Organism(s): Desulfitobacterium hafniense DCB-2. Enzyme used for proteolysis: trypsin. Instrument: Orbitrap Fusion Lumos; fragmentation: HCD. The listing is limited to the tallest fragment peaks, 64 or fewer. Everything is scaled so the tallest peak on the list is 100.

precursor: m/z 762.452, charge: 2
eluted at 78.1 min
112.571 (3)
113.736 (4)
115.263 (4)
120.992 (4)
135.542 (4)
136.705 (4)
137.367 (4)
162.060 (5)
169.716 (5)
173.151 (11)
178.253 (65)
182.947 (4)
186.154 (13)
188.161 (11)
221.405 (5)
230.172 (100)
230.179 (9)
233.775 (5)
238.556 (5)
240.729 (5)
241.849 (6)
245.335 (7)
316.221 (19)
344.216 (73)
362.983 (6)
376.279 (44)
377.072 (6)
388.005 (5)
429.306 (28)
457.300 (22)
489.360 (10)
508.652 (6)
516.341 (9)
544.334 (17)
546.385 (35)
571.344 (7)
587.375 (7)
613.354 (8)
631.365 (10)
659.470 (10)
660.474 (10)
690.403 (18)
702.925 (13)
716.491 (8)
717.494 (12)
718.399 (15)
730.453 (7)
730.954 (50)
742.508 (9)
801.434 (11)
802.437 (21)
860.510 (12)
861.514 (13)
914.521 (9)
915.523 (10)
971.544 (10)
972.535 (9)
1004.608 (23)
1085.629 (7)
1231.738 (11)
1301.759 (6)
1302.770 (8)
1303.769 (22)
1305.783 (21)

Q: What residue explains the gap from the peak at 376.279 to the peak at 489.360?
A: Measured gap 113.081 versus residue mass 113.084: a match to leucine or isoleucine (L/I).

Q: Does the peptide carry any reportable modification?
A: Yes; a TMT 6/10/11-plex tag on the N-terminus, oxidation on M6 and a TMT 6/10/11-plex tag on K10.

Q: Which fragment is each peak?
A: 230.172 (cleaved tag), 316.221 (a1), 344.216 (b1), 376.279 (y1), 429.306 (a2), 457.300 (b2), 489.360 (y2), 516.341 (a3), 544.334 (b3), 546.385 (y3), 613.354 (b4-H2O), 631.365 (b4), 659.470 (y4), 690.403 (a5), 718.399 (b5), 730.453 (precursor-CH4SO++), 742.508 (y5-CH4SO), 801.434 (b6-CH4SO), 914.521 (b7-CH4SO), 915.523 (b7-CH4SO M+1), 971.544 (b8-CH4SO)

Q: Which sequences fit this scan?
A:
1. [+229.1629]-NISSSM[+15.9949]IGLK[+229.1629] | 0.99

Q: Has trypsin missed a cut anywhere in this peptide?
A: None.